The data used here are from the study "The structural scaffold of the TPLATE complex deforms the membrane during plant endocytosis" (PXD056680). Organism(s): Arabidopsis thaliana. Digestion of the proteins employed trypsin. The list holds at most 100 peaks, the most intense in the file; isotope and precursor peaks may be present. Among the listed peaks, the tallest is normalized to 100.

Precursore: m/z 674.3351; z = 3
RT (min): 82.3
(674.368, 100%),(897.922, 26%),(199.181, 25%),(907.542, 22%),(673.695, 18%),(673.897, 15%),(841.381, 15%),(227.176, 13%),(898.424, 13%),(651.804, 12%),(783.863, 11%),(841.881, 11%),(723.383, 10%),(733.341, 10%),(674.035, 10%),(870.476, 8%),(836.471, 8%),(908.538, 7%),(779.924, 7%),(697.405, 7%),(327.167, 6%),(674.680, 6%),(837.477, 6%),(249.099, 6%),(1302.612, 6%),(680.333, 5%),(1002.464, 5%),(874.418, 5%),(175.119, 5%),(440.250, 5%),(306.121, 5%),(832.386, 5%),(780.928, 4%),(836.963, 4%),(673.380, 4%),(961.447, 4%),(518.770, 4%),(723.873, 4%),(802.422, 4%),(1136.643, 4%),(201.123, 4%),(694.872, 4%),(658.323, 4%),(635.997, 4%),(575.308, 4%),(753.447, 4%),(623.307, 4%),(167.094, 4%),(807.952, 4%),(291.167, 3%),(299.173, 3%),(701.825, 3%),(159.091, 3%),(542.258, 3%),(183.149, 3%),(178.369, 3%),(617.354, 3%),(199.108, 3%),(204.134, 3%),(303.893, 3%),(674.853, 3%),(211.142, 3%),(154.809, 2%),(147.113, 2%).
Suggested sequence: IIIDTYGGWGAH[Carbamidomethyl]GGGAFSGK (medium, 75%)
Neutral mass: 2019.983 Da
Ion assignments: 147.113 is y1 | 204.134 is y2 | 291.167 is y3 | 623.307 is y7 | 680.333 is y8 | 874.418 is y9 | 1002.464 is y11 | 1302.612 is y14 | 651.804 is y14(2+) | 733.341 is y15(2+) | 783.863 is y16(2+) | 841.381 is y17(2+) | 897.922 is y18(2+) | 227.176 is b2 | 199.181 is a2 | 159.091 is W immonium | 841.881 is y17(2+) M+1 | 898.424 is y18(2+) M+1